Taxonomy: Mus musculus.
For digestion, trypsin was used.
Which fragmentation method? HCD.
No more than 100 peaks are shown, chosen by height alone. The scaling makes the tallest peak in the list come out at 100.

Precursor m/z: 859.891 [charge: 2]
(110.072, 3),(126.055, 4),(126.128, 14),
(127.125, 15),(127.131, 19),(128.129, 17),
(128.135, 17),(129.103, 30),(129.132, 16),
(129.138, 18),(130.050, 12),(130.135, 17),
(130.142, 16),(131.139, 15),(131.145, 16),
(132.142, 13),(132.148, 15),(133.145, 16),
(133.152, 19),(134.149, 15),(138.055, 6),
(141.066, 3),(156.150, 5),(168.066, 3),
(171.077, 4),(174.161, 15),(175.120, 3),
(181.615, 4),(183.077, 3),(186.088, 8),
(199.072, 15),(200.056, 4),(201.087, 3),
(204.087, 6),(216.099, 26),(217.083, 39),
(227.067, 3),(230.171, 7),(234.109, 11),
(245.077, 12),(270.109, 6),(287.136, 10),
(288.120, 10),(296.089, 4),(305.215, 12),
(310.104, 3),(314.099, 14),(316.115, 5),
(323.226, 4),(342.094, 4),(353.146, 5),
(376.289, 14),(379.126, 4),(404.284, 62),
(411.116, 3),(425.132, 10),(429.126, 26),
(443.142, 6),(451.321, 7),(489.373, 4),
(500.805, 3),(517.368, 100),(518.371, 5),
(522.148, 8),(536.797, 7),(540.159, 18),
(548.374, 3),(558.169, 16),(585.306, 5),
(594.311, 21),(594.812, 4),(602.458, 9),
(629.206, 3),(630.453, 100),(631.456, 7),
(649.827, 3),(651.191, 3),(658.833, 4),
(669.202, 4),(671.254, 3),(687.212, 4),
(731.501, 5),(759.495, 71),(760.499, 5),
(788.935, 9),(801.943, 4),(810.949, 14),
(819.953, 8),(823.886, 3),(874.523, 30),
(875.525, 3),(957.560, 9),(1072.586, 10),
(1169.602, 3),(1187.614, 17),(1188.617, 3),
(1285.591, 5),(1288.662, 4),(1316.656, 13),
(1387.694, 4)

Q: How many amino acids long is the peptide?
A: Residue count: 12.

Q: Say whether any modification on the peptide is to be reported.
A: Yes. Modification(s): a TMTpro tag on the N-terminus and phosphorylation on T6.

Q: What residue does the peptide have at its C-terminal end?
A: Threonine, T.

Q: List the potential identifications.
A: (tmtpro)-VLIEDT(ph)DDEANT (very strong, 99%)

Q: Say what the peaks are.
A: 126.13 is reporter ion, 127.13 is reporter ion, 127.13 is reporter ion, 128.13 is reporter ion, 128.14 is reporter ion, 129.13 is reporter ion, 129.14 is reporter ion, 130.14 is reporter ion, 130.14 is reporter ion, 131.14 is reporter ion, 131.15 is reporter ion, 132.14 is reporter ion, 132.15 is reporter ion, 133.15 is reporter ion, 133.15 is reporter ion, 134.15 is reporter ion, 183.08 is internal EA-H2O, 186.09 is internal AN, 201.09 is internal EA, 216.10 is y2-H2O, 217.08 is y2-NH3, 227.07 is internal ED-H2O, 234.11 is y2, 245.08 is internal ED, 287.14 is y3-H2O, 288.12 is y3-NH3, 305.22 is whole tag, 316.12 is internal DEA, 376.29 is a1, 404.28 is b1, 489.37 is a2, 517.37 is b2, 518.37 is b2 13C, 602.46 is a3, 630.45 is b3, 631.46 is b3 13C, 731.50 is a4, 759.50 is b4, 760.50 is b4 13C, 874.52 is b5, 875.53 is b5 13C, 957.56 is b6-H3PO4, 1072.59 is b7-H3PO4, 1187.61 is b8-H3PO4, 1188.62 is b8-H3PO4 13C, 1285.59 is b8, 1316.66 is b9-H3PO4, 1387.69 is b10-H3PO4

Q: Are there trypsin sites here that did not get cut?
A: None present.

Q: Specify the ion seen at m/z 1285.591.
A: Ion b8 is the peak at m/z 1285.591: the first 8 residues (VLIEDTDD), charge 1+.

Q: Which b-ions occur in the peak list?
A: b1, b2, b3, b4, b5 and b8.